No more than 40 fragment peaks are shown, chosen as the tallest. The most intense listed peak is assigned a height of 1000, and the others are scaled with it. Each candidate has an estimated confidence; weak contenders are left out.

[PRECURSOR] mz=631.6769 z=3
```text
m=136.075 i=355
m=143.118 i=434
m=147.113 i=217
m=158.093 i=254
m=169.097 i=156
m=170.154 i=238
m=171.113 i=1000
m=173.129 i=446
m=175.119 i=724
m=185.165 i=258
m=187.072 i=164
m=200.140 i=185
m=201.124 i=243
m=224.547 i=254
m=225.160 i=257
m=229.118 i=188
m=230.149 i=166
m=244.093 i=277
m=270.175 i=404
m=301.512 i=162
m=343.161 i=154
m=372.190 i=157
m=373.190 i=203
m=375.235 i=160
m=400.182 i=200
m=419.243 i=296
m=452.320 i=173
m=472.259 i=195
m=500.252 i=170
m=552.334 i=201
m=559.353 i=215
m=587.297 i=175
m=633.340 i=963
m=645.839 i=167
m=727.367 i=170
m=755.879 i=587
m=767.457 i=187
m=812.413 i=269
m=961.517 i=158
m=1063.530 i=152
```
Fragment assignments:
y1 +R: 175.12
y3 +SL: 375.24
y5 +AL: 559.35
y7 +AH: 767.46
y8 +H[Carbamidomethyl]: 961.52
y12^2+: 645.84
y13^2+ +Y: 727.37
y14^2+ +G: 755.88
y15^2+ +I: 812.41
b2 +VA: 171.11
y1-17: 158.09
y8-18^2+: 472.26
a2: 143.12
internal LS-28: 173.13
internal LS: 201.12
Y immonium: 136.08
Peptide: VAVIGYGSQGH[Carbamidomethyl]AHALSLR
How sure: likely
Measured neutral mass: 1892.009 Da

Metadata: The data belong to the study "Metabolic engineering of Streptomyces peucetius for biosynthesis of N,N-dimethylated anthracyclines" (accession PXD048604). Species: Streptomyces peucetius subsp. caesius. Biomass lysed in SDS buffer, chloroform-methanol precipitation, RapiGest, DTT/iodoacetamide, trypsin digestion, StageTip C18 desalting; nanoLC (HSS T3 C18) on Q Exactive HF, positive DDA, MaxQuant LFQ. Enzymatic digestion was performed using trypsin. Fragmentation by HCD; spectra measured on Q Exactive HF.